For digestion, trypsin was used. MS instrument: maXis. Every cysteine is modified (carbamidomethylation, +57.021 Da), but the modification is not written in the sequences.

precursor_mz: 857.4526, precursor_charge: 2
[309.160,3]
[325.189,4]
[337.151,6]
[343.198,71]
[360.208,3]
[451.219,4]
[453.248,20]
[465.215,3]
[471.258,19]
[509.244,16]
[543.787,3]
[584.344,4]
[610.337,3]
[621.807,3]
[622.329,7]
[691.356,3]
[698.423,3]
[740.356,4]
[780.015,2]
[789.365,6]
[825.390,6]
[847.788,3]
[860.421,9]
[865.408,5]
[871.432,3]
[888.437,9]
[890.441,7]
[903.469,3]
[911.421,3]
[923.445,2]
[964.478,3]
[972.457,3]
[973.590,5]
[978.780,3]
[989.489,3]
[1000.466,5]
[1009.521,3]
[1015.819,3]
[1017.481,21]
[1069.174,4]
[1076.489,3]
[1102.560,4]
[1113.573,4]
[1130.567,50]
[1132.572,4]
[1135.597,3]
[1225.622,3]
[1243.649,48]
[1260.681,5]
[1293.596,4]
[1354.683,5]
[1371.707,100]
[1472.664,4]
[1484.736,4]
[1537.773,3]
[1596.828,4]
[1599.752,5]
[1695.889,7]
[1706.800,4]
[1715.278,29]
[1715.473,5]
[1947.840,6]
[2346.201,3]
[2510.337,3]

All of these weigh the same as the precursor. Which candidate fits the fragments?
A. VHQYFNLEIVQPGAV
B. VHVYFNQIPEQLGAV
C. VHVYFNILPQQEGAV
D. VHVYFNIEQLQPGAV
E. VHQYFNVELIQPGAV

E

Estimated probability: 0.99
Interpreted peaks:
  343.198 y4
  471.258 y5
  584.344 y6
  789.365 b6
  888.437 b7
  1017.481 b8
  509.244 b8++
  1130.567 b9
  1243.649 b10
  622.329 b10++
  1371.707 b11
  1596.828 b14
  325.189 y4-H2O
  1354.683 b11-NH3
  989.489 a8